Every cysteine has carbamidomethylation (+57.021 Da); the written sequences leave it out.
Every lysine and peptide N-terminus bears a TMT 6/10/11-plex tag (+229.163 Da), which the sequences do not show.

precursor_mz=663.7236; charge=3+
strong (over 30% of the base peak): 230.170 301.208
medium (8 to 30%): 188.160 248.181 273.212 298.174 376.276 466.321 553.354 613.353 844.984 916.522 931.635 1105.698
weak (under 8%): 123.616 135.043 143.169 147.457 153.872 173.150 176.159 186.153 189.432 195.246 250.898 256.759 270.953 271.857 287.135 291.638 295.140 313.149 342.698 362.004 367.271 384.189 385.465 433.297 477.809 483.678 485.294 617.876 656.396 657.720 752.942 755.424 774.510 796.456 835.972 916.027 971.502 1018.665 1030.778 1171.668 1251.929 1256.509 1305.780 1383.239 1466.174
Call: APSQAAESSPTKK [99%]
Mods: only the fixed ones; Elemental formula: C78[13C]12H152N19[15N]3O27; Matched intensity: 65%; Backbone bonds with an ion: 11 of 12; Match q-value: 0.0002; From protein: Similar to RalBP1 associated Eps domain containing protein 2 (RalBP1-interacting protein 2) (Predicted) (Reps2, A6K2P2); Protein's organism: Rattus norvegicus; Residues the ladder does not order: P10-T11
Peak assignments:
y1 376.276
y2++ 367.271
y4 931.635
y4++ 466.321
y5 1018.665
y6 1105.698
y6++ 553.354
y7++ 617.876
y8 1305.780
y10++ 752.942
y11++ 796.456
y12++ 844.984
b1 301.208
b3 485.294
b4 613.353
b6 755.424
b8 971.502
y12-H2O++ 835.972
a1 273.212
p-H2O+++ 657.720
internal SQA 287.135
internal PSQ-H2O 295.140
internal PSQ 313.149
internal PSQA 384.189
cleaved tag 230.170

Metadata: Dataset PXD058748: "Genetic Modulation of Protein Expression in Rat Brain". The sample comes from Rattus norvegicus. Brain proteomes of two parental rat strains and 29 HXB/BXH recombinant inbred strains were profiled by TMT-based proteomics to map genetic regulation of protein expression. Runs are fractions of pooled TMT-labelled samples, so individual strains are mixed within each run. Conditions of this sample: material: whole brain. The enzyme used for digestion was trypsin. Mass spectrometer Orbitrap Fusion, fragmentation HCD.